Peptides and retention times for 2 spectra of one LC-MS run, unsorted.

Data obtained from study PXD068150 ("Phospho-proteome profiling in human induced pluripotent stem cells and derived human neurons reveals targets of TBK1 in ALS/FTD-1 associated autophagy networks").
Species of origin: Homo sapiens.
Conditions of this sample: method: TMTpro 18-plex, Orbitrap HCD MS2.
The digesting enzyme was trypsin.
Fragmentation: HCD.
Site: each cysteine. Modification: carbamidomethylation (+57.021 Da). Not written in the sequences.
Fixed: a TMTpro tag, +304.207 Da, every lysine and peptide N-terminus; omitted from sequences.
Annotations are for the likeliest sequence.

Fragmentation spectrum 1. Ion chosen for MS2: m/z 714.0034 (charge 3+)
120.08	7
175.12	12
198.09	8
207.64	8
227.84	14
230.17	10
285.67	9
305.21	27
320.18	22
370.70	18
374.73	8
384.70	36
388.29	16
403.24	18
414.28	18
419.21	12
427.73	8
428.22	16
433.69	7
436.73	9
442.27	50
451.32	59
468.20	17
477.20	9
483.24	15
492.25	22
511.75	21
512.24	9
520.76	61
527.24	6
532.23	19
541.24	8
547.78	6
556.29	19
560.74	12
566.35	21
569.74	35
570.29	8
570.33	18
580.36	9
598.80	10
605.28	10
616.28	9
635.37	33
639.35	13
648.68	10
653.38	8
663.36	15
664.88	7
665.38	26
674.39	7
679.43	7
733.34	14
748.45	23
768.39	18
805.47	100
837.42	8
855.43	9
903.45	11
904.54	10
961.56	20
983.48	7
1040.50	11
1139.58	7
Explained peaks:
451.32 y1+
566.35 y2+
733.34 y3+
903.45 y5+
442.27 b1+
570.33 b2+
285.67 b2++
433.69 b4++
477.20 b5++
541.24 b6++
569.74 b7++
635.37 y3-H3PO4+
748.45 y4-H3PO4+
374.73 y4-H3PO4++
805.47 y5-H3PO4+
403.24 y5-H3PO4++
904.54 y6-H3PO4+
961.56 y7-H3PO4+
639.35 b3-H3PO4+
320.18 b3-H3PO4++
768.39 b4-H3PO4+
384.70 b4-H3PO4++
855.43 b5-H3PO4+
428.22 b5-H3PO4++
468.20 b5-H2O++
983.48 b6-H3PO4+
492.25 b6-H3PO4++
532.23 b6-H2O++
1040.50 b7-H3PO4+
520.76 b7-H3PO4++
560.74 b7-H2O++
1139.58 b8-H3PO4+
570.29 b8-H3PO4++
598.80 b9-H3PO4++
414.28 a1+
305.21 tag ion
Match: HQS[Phospho]ESQGVGLS[Phospho]DK (0.99)
Retention time: 121.6 min

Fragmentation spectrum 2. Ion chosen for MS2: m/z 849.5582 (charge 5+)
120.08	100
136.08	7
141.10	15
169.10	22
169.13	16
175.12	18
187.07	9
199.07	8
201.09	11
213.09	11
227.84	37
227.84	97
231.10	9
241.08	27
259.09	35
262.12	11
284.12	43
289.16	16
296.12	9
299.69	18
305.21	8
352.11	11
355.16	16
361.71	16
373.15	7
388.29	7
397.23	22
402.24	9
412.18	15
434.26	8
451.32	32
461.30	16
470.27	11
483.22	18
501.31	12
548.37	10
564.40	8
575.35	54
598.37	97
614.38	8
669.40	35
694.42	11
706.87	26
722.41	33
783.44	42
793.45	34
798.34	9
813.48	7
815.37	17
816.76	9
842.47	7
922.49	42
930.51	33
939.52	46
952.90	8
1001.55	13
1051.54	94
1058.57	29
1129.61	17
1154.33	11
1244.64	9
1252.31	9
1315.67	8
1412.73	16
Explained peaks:
175.12 y1+
289.16 y2+
402.24 y3+
501.31 y4+
598.37 y5+
299.69 y5++
669.40 y6+
783.44 y7+
930.51 y8+
1001.55 y9+
1058.57 y10+
1129.61 y11+
1244.64 y12+
1315.67 y13+
1412.73 y14+
706.87 y14++
461.30 b2+
575.35 b3+
722.41 b4+
793.45 b5+
922.49 b6+
1051.54 b7+
694.42 a4+
141.10 internal-AP-CO
169.10 internal-AP
187.07 internal-GE
201.09 internal-AE
231.10 internal-EE-CO
241.08 internal-EE-H2O
259.09 internal-EE
262.12 internal-NF
284.12 internal-PAD
355.16 internal-APAD
373.15 internal-PM[Oxidation]Q
412.18 internal-PADAG
483.22 internal-PADAGA
120.08 imm. F
305.21 tag ion
Match: GVNFAEEPM[Oxidation]QS[Phospho]DS[Phospho]EDGEEEEAAPADAGAFNAPVINR (0.99)
Retention time: 211.4 min